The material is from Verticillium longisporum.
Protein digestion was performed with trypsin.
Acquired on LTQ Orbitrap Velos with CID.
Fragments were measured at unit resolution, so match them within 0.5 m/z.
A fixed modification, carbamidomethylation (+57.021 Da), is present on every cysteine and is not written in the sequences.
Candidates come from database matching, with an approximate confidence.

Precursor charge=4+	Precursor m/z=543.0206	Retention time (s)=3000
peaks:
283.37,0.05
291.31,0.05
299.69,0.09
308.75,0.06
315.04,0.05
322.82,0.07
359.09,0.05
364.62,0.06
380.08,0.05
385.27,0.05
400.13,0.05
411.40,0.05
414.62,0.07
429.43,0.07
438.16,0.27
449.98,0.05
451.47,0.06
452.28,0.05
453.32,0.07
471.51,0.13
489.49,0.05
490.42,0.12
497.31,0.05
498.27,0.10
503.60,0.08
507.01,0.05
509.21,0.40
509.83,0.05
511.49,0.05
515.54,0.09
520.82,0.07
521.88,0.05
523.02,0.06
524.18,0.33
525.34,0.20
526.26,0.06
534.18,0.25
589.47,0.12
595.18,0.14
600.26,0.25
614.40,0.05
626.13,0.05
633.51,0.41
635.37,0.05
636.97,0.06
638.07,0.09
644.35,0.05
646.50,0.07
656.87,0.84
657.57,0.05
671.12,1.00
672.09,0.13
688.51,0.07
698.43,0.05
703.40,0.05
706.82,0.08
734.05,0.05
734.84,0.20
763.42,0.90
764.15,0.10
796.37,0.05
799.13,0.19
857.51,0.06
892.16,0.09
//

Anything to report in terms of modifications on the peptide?
None to report.

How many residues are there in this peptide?
19 residues in total.

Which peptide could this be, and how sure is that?
GTIDWAGGVIDWEHEDIKK (confidence 99%)

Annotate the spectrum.
600.26  y9++
656.87  y10++
706.82  y11++
471.51  y11+++
734.84  y12++
490.42  y12+++
763.42  y13++
509.21  y13+++
799.13  y14++
892.16  y15++
595.18  y15+++
633.51  y16+++
671.12  y17+++
644.35  b6+
857.51  b9+

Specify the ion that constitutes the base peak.
The peak at m/z 671.12 is assigned to y17+++, which represents the last 17 residues (IDWAGGVIDWEHEDIKK), charge 3+.

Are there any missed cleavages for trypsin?
The peptide has 1, after K18.

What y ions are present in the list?
y9, y10, y11, y12, y13, y14, y15, y16 and y17.

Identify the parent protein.
Sorting nexin MVP1 (BN1708_002735, A0A0G4L0F6), residues 265 to 283 (shared; other genes: 3).